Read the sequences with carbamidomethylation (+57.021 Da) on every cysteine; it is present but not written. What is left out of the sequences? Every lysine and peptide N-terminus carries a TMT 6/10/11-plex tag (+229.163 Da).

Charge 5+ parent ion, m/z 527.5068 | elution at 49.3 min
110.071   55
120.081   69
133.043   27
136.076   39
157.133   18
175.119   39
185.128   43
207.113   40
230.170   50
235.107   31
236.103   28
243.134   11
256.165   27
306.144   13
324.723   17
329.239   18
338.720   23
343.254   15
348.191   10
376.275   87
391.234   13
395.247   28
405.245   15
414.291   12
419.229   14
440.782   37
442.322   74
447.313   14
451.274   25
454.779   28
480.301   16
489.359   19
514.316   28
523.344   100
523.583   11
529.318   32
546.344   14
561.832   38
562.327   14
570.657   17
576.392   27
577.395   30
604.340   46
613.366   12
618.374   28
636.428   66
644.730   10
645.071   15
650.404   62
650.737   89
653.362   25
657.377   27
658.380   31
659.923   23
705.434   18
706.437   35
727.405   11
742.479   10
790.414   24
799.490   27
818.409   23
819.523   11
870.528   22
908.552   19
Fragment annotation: 110.07 (immonium H); 120.08 (immonium F); 230.17 (intact tag); 329.24 (b1); 338.72 (b4++); 376.28 (y1); 442.32 (b2); 451.27 (y7+++); 570.66 (y11+++); 604.34 (y12+++); 653.36 (y13+++)
ID: VIPHFTATADAFKEDRK - 0.90
Mods: only the fixed ones
Formula: C112[13C]12H196N27[15N]3O32
Calculated monoisotopic mass: 2632.4946 Da
Precursor error: +1.2 ppm
Protein match: Protein disulfide-isomerase A5 (Pdia5, Q921X9)
Taxon: Mus musculus
Precursor neutral mass: 2632.498 Da
Order not fixed by the main ion series: P3-H4, A7-D10, A11-R16

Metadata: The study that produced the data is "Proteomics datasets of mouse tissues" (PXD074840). The sample derives from Mus musculus. Recorded for this sample: strain: C57BL/6N; sex: male and female mixed in TMT set. Digested with trypsin. Peptides were fragmented with HCD and the spectra were recorded on Orbitrap Exploris 240.